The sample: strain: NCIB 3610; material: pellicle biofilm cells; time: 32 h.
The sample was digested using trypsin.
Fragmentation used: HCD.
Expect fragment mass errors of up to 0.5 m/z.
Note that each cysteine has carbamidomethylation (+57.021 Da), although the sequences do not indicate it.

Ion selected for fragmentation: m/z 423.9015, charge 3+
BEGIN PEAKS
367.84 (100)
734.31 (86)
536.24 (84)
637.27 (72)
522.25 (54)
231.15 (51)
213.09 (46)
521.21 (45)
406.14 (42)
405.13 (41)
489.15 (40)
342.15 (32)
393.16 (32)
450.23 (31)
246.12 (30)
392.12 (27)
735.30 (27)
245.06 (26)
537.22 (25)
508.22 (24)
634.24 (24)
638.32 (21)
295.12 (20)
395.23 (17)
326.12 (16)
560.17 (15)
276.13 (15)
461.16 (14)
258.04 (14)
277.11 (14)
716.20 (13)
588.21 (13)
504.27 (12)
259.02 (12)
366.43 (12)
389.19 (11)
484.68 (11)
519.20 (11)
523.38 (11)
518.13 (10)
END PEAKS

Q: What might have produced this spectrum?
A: KFFLPDEFVK (prob. 99%)

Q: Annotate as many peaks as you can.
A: 246.12 = y(2) | 393.16 = y(3) | 522.25 = y(4) | 637.27 = y(5) | 734.31 = y(6) | 367.84 = y(6)++ | 276.13 = b(2) | 536.24 = b(4) | 258.04 = b(2)-H2O | 405.13 = b(3)-H2O | 406.14 = b(3)-NH3 | 395.23 = a(3) | 523.38 = y(4) isotope | 537.22 = b(4) isotope | 638.32 = y(5) isotope | 735.30 = y(6) isotope

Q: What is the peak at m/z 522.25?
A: m/z 522.25 is labelled y(4), which refers to the last 4 residues (EFVK), charge 1+.

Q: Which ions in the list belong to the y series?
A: y2, y3, y4, y5 and y6.